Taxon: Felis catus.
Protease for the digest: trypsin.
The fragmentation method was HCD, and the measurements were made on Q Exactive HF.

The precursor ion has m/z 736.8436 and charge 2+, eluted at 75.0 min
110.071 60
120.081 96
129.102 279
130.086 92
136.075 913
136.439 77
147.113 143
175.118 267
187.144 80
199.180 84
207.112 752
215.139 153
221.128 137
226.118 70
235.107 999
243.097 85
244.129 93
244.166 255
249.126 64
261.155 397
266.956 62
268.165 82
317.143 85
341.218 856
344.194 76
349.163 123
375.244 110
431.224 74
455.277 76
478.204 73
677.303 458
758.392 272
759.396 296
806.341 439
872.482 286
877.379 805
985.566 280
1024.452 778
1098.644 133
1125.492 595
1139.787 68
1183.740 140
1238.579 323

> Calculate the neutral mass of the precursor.
Applying (m/z − 1.00728) × 2 yields 1471.673 Da.

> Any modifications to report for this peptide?
No, there is none to report.

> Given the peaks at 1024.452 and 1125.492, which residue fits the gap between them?
Here the gap is 101.040, a match for threonine (T) with its residue mass of 101.048.

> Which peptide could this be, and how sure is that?
YALTFAEAQEACR, confident

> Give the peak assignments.
b2 235.107, immonium Y 136.075, y8 877.379, y9 1024.452, a2 207.112, y10 1125.492, y6 677.303, y7 806.341, y11 1238.579, y1 175.118, internal-LT 215.139, y3 349.163, immonium F 120.081, internal-LT-28 187.144, b4-18 431.224, y4 478.204

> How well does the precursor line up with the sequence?
m/z (calc) = 736.8456; error = -2.7 ppm.

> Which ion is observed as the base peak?
m/z 235.107 is b2: the first 2 residues (YA), charge 1+.